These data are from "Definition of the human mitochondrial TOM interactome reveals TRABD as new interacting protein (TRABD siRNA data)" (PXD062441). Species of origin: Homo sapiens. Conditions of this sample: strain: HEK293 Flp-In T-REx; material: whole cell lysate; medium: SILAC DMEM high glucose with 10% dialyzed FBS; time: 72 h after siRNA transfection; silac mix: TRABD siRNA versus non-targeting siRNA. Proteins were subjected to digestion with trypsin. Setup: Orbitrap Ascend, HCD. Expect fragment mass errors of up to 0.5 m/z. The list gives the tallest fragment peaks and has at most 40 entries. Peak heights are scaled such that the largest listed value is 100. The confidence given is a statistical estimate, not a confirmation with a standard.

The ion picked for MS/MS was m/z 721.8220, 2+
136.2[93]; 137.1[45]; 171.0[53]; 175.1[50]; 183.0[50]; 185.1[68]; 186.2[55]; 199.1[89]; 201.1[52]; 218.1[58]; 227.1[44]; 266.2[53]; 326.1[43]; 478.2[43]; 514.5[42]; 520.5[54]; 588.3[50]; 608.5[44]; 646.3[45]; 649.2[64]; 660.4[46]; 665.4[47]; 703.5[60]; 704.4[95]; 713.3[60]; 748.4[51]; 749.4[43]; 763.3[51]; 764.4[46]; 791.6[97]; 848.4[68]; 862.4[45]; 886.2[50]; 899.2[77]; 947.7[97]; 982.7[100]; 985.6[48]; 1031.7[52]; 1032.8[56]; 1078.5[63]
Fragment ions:
185.1 y1
749.4 y5
862.4 y6
1078.5 y8
218.1 b2
713.3 prec-H2O++
136.2 immonium Y
Potential peptides:
- C[Carbamidomethyl]GFSELYSWQR[Label:13C(6)15N(4)] (0.85)
Precursor mass error: -2.0 ppm | Matched intensity: 18% | Bonds covered: 5 of 10 | Protein match: Isoleucine--tRNA ligase, mitochondrial (IARS2, Q9NSE4) | Observed mass: 1441.629 Da | Stretches of unproven order: C1-G2, S4-E5, Y7-Q10